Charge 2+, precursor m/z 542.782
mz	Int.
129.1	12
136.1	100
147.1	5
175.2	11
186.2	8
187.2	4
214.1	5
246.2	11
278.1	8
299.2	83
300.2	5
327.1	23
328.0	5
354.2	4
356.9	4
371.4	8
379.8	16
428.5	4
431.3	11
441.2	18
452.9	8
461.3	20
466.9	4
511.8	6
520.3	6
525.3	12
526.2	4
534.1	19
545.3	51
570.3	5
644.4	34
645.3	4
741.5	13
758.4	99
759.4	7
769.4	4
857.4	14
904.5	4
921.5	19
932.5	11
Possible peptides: {"YYNVNK[+57.0215]AR": "strong, 90%"}
Chemical formula: C48H73N15O14
Matched intensity: 64%
Bond coverage: 7 of 7
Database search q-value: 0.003
Ion assignments: 175.2 is y1 +R, 246.2 is y2 +A, 431.3 is y3 +K[+57.0215], 545.3 is y4 +N, 644.4 is y5 +V, 758.4 is y6 +N, 379.8 is y6++, 921.5 is y7 +Y, 461.3 is y7++, 327.1 is b2 +YY, 441.2 is b3 +N, 741.5 is y6-NH3, 904.5 is y7-NH3, 299.2 is a2, 534.1 is precursor-H2O++, 645.3 is y5 isotope, 759.4 is y6 isotope

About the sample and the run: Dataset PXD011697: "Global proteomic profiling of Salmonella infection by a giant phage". Sample organism: Salmonella phage SPN3US. Digestion of the proteins employed trypsin. Data acquired on Orbitrap Fusion Lumos. Low-resolution MS/MS; allow 0.5 m/z on fragment masses.